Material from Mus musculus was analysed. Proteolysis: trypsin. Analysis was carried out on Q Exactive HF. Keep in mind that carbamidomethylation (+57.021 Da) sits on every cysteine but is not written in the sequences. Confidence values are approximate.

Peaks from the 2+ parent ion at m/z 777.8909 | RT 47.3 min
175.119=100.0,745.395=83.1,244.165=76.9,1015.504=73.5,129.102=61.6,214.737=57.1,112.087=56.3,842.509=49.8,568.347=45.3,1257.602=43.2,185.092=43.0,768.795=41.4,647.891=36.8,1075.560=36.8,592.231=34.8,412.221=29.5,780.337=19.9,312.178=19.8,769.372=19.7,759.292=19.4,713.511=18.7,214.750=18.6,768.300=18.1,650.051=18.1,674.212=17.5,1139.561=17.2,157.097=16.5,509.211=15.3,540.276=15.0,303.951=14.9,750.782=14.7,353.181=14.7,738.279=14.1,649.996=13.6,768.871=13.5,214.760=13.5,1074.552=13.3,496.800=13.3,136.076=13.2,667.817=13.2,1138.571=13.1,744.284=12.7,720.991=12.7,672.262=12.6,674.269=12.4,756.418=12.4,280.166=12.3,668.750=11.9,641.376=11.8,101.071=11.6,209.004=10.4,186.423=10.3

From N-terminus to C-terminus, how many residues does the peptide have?
15 residues in total.

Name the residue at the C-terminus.
It is lysine (K).

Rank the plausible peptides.
SPLNQGDSSTPNLPK - 0.99

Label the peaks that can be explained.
{"y2": 244.165, "y5": 568.347, "y7": 756.418, "y10": 1015.504, "y12": 1257.602, "b2": 185.092, "b4": 412.221, "b5": 540.276, "y1-H2O": 129.102, "b3-H2O": 280.166, "a2": 157.097, "precursor-NH3 2+": 769.372, "immonium Q": 101.071}

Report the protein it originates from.
Histone lysine acetyltransferase CREBBP (Crebbp, P45481), residues 120 to 134 (other genes whose proteins hold it: 1).

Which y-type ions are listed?
y2, y5, y7, y10 and y12.

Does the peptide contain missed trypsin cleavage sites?
None.